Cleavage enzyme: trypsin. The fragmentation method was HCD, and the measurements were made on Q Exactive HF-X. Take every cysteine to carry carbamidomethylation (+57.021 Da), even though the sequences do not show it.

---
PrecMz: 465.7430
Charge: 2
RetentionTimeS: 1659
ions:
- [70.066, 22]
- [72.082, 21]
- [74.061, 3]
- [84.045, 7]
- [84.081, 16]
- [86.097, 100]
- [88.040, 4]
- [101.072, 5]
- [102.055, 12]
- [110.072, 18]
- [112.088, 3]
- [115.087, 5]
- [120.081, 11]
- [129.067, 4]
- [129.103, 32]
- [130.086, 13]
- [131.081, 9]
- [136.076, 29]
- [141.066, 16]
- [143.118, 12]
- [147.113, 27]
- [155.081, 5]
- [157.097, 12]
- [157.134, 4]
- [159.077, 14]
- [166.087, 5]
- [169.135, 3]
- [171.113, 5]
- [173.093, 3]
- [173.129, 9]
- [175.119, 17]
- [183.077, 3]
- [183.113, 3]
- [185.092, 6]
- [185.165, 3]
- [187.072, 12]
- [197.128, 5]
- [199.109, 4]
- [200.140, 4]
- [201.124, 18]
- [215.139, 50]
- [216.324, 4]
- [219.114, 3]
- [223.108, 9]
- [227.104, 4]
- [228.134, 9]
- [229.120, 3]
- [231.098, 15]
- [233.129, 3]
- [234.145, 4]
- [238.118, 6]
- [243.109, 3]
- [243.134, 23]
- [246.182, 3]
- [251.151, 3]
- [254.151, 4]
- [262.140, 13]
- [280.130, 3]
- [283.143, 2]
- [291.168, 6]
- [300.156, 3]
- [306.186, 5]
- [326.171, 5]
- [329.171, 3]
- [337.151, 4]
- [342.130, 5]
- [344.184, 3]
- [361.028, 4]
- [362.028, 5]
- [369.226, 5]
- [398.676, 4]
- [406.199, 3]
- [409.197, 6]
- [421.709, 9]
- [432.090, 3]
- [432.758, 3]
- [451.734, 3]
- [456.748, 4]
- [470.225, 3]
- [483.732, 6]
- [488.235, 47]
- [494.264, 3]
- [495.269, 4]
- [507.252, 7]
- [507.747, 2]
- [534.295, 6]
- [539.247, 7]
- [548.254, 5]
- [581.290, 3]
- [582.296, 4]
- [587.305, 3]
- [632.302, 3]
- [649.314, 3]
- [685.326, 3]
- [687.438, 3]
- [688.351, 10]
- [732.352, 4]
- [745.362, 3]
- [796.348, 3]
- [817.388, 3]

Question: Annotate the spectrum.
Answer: 147.113 -> y1; 262.140 -> y2; 488.235 -> y4; 587.305 -> y5; 688.351 -> y6; 817.388 -> y7; 409.197 -> y7(2+); 243.134 -> b2; 344.184 -> b3; 129.103 -> y1-H2O; 130.086 -> y1-NH3; 470.225 -> y4-H2O; 326.171 -> b3-H2O; 215.139 -> a2; 342.130 -> int. PED; 70.066 -> Imm-P; 72.082 -> Imm-V; 74.061 -> Imm-T; 84.045 -> Imm-E-H2O; 84.081 -> Imm-K-NH3; 86.097 -> Imm-L/I; 88.040 -> Imm-D; 102.055 -> Imm-E

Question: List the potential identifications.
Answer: LETVPEDK (confidence 0.99)
Probably mixed in: ADIEGIM[Oxidation]DKDGSK/3 at m/z 465.55, with 187.072 -> b2; 234.145 -> y2; 291.168 -> y3; 300.156 -> b3; 649.314 -> y6; 796.348 -> y7